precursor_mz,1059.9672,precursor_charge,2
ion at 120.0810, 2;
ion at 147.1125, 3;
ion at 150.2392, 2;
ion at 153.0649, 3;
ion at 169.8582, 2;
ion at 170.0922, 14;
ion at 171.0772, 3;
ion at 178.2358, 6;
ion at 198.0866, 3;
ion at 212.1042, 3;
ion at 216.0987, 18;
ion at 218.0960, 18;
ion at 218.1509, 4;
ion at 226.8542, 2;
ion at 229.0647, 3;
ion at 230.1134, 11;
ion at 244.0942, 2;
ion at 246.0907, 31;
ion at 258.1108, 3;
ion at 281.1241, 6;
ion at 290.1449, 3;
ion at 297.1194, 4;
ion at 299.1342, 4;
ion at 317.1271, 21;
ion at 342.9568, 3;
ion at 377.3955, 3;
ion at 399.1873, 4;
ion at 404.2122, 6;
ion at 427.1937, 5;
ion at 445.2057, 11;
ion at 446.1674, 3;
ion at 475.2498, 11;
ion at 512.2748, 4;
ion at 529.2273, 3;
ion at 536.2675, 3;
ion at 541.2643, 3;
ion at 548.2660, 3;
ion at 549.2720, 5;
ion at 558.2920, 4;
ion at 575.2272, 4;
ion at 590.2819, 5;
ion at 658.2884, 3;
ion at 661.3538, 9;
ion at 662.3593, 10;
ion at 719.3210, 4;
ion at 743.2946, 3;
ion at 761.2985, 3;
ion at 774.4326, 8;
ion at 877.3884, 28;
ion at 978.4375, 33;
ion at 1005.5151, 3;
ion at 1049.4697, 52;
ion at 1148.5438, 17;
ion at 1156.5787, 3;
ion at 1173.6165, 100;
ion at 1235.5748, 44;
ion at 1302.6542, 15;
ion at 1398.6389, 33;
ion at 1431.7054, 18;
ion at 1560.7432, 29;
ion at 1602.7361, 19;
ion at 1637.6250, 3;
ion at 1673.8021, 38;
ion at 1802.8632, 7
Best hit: NMAEAGFYSVATGTEDADAAK - confident
Modified residues: none | Species: Trichoplusia ni | Precursor neutral mass: 2117.920 Da
Annotation: 120.08 [F immonium]; 147.11 [y1]; 212.10 [internal-ATG-H2O]; 218.10 [a2]; 218.15 [y2]; 229.06 [b2-NH3]; 230.11 [internal-ATG]; 246.09 [b2]; 258.11 [internal-EAG]; 317.13 [b3]; 404.21 [y4]; 446.17 [b4]; 475.25 [y5]; 590.28 [y6]; 719.32 [y7]; 877.39 [y9]; 978.44 [y10]; 1049.47 [y11]; 1148.54 [y12]; 1235.57 [y13]; 1398.64 [y14]; 1602.74 [y16]

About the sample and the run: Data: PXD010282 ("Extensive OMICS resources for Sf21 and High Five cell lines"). Species listed for the study: Spodoptera frugiperda and Trichoplusia ni. Sample details: strain: High Five; material: cells; extract: tryptic peptides, high pH reversed-phase prefractionated; method: MaxQuant Andromeda peak list, HCD FTMS. The peptides come from proteins digested with trypsin. These are deconvoluted peaks, so an ion of higher charge, the precursor included, can appear at its 1+ m/z.